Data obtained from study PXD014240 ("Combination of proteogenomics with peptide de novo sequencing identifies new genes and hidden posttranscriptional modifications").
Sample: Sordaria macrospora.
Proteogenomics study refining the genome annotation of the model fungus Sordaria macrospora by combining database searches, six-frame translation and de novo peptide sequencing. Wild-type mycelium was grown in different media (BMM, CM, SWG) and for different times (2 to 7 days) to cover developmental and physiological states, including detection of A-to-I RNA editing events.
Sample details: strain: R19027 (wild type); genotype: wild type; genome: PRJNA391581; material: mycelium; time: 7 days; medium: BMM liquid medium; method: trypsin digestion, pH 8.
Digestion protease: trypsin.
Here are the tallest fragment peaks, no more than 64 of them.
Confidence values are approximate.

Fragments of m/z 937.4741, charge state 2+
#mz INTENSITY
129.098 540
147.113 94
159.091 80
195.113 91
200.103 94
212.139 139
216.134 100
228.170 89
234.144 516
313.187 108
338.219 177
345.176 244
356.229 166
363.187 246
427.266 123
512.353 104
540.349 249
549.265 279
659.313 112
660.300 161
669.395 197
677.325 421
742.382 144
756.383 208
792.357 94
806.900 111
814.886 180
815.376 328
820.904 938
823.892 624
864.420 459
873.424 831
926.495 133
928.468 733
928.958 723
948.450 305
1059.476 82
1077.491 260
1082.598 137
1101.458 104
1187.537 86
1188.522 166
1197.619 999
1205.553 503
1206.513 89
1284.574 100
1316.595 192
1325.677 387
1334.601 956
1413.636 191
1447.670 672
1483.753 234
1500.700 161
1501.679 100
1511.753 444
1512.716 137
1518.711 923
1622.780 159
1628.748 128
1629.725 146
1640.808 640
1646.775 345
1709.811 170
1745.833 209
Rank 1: KVQALEQERDQWESK (99%)
Protein's organism: Sordaria macrospora
Peaks accounted for: 147.113 (y1), 159.091 (imm(W)), 200.103 (int(QA)), 216.134 (y2-H2O), 228.170 (b2), 234.144 (y2), 313.187 (int(QAL)), 338.219 (b3-H2O), 345.176 (y3-H2O), 356.229 (b3), 363.187 (y3), 427.266 (b4), 512.353 (a5), 540.349 (b5), 549.265 (y4), 659.313 (y5-H2O), 660.300 (y5-NH3), 669.395 (b6), 677.325 (y5), 756.383 (b12 2+), 792.357 (y6), 814.886 (y13-H2O 2+), 815.376 (y13-NH3 2+), 820.904 (b13 2+), 823.892 (y13 2+), 864.420 (b14 2+), 873.424 (y14 2+), 926.495 (b8), 928.468 (parent-H2O 2+), 928.958 (parent-NH3 2+), 948.450 (y7), 1059.476 (y8-H2O), 1077.491 (y8), 1082.598 (b9), 1187.537 (y9-H2O), 1188.522 (y9-NH3), 1197.619 (b10), 1205.553 (y9), 1316.595 (y10-H2O), 1325.677 (b11), 1334.601 (y10), 1447.670 (y11), 1500.700 (y12-H2O), 1501.679 (y12-NH3), 1511.753 (b12), 1518.711 (y12), 1622.780 (b13-H2O), 1640.808 (b13), 1646.775 (y13), 1709.811 (b14-H2O), 1745.833 (y14)